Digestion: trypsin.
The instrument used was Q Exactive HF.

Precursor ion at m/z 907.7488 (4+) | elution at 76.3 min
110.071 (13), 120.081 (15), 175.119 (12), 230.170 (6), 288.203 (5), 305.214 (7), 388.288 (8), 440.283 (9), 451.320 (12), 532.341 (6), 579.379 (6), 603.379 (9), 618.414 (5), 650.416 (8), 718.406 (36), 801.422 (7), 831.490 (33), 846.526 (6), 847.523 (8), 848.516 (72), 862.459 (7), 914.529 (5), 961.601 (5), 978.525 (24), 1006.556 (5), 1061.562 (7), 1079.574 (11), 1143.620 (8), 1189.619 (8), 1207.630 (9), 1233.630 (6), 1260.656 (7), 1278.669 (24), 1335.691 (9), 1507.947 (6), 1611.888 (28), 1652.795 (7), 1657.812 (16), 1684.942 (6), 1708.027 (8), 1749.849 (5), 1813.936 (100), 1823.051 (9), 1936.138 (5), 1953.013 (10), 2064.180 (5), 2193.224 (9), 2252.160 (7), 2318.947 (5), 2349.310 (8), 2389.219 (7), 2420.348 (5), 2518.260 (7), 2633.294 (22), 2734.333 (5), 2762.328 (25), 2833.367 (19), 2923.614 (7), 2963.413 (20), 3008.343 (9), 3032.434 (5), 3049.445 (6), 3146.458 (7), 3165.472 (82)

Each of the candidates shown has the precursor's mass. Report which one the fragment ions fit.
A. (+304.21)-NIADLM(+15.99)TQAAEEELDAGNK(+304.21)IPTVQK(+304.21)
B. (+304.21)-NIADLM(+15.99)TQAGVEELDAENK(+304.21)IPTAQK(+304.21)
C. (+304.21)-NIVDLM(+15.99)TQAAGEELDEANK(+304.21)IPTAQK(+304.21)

Answer: B, (+304.21)-NIADLM(+15.99)TQAGVEELDAENK(+304.21)IPTAQK(+304.21).

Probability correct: 0.99
Assigned peaks: whole tag 305.21, y1 451.32, b2 532.34, y2 579.38, b3 603.38, y3 650.42, b4 718.41, b5 831.49, y5 848.52, b6-CH4SO 914.53, y6 961.60, b6 978.53, b7-H2O 1061.56, b7 1079.57, b8-H2O 1189.62, b8 1207.63, b9-H2O 1260.66, b9 1278.67, b10 1335.69, y8 1507.95, y10 1708.03, y11 1823.05, y12 1936.14